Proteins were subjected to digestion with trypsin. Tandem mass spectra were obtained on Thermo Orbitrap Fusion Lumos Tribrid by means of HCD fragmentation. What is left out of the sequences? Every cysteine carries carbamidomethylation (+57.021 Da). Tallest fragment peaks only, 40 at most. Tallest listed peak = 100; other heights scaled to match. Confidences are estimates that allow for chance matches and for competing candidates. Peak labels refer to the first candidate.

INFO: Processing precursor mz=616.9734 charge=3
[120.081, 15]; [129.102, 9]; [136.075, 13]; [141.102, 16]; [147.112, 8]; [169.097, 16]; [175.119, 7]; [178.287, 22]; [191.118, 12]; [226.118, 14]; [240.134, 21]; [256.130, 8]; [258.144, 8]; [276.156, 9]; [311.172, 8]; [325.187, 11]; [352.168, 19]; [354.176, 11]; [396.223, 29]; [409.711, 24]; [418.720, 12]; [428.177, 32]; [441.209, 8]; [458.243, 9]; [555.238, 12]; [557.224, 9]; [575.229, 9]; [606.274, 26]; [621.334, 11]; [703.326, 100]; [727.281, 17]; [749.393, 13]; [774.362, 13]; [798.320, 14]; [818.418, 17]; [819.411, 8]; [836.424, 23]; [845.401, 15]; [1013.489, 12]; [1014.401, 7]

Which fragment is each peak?
147.112 -> y1 +K | 276.156 -> y2 +E | 606.274 -> y6 | 703.326 -> y7 +P | 352.168 -> y7^2 | 774.362 -> y8 +A | 845.401 -> y9 +A | 1013.489 -> y11 +PA | 169.097 -> b2 +AP | 396.223 -> b4 +VQ | 621.334 -> b6 +PQ | 749.393 -> b7 +Q | 836.424 -> b8 +S | 129.102 -> y1-18 | 258.144 -> y2-18 | 818.418 -> b8-18 | 141.102 -> a2 | 226.118 -> QP internal | 240.134 -> PAA internal | 256.130 -> SPA internal | 311.172 -> PAAA internal | 325.187 -> PVQ internal | 354.176 -> QPQ internal | 428.177 -> PGGTD internal | 441.209 -> PQQS internal | 557.224 -> PGGTDE internal

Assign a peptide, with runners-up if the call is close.
- APVQPQQSPAAAPGGTDEK [firm, 99%]

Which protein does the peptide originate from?
26S proteasome non-ATPase regulatory subunit 2 (PSMD2, Q13200), residues 9 to 27.

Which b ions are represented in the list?
b2, b4, b6, b7 and b8.

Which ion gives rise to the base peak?
The signal at m/z 703.326 is annotated y7: the last 7 residues (PGGTDEK), charge 1+.

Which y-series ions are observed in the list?
y1, y2, y6, y7, y8, y9 and y11.